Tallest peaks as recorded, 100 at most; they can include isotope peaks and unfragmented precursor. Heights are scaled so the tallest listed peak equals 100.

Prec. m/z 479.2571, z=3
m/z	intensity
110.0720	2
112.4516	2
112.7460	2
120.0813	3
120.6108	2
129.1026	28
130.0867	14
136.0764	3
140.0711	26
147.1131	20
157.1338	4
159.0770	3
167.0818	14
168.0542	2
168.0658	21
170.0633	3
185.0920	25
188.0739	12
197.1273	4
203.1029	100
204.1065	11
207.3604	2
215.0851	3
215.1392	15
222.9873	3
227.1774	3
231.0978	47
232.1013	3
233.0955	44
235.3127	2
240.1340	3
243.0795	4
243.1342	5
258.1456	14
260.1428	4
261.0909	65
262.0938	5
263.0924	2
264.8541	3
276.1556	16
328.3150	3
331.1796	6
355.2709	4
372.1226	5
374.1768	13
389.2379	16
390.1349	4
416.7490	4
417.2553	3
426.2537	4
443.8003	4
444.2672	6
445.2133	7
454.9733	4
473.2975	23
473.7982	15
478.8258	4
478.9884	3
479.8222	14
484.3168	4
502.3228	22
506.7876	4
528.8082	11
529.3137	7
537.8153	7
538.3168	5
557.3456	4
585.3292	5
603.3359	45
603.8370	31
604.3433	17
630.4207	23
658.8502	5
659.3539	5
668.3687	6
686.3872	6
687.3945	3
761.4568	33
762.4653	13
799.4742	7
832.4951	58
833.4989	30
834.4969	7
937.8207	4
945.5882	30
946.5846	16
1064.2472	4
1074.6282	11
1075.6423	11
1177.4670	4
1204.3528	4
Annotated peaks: y1 147.1131; y2 276.1556; y3 389.2379; y4 502.3228; y5 630.4207; y6 761.4568; y7 832.4951; y7^2 416.7490; y8 945.5882; y8^2 473.2975; y9 1074.6282; y9^2 537.8153; y10^2 603.3359; b2 231.0978; y1-18 129.1026; y1-17 130.0867; y2-18 258.1456; y4-18 484.3168; y9-18^2 528.8082; y11-18^2 658.8502; a2 203.1029; int EI-28 215.1392; int LL 227.1774; int EM-28 233.0955; int EM-18 243.0795; int EI 243.1342; int MK 260.1428; int EM 261.0909; int AMK 331.1796; int KLL 355.2709; int EME-18 372.1226; int MEI 374.1768; int EME 390.1349; int IAMK 444.2672; int MEIA 445.2133; a2 13C 204.1065; b2 13C 232.1013; int EM 13C 262.0938; y8^2 13C 473.7982; y9-18^2 13C 529.3137; y9^2 13C 538.3168; y10^2 13C 603.8370; y10^2 13C2 604.3433; y11-18^2 13C 659.3539; y6 13C 762.4653; y7 13C 833.4989; y7 13C2 834.4969; y8 13C 946.5846
First choice: TEMEIAMKLLEK
How sure: secure, 99%
Modified residues: none; Formula: C62H110N14O20S2; Monoisotopic mass: 1434.7462 Da; Precursor mass error: +2.3 ppm; Explained intensity: 78%; Cleavages seen: 10 of 11

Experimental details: Biological source: Homo sapiens. Proteins were digested with trypsin. Fragmentation was done with HCD.